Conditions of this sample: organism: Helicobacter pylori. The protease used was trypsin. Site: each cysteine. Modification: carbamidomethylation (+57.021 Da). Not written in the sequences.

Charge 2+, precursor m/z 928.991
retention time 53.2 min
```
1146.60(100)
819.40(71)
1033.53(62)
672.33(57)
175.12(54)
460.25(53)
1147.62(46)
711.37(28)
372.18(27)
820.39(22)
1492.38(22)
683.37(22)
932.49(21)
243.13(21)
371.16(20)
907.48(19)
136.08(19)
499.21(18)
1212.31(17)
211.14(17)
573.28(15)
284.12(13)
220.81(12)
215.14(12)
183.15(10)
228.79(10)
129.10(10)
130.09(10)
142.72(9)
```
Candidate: LPEGSQVLTIFPDVADR
Confidence: 99%
Modifications: none; Formula: C83H133N21O27; Monoisotopic mass: 1855.9680 Da; Intensity explained: 74%; Cleavages seen: 7 of 16; Source protein: Cysteine synthase (cysM, P56067); Residues: 282-298; Organism: Helicobacter pylori; Order not fixed by the main ion series: L1-P2, E3-V7, T9-I10, P12-D13, V14-D16
Fragment ions: 1146.60 y(10); 819.40 y(7); 1033.53 y(9); 672.33 y(6); 175.12 y(1); 460.25 y(4); 1147.62 y(10) iso1; 711.37 b(7); 683.37 a(7); 371.16 PEGS internal; 907.48 b(9)-H2O; 499.21 PEGSQ internal; 211.14 b(2); 284.12 PEG internal; 215.14 LT internal; 183.15 a(2)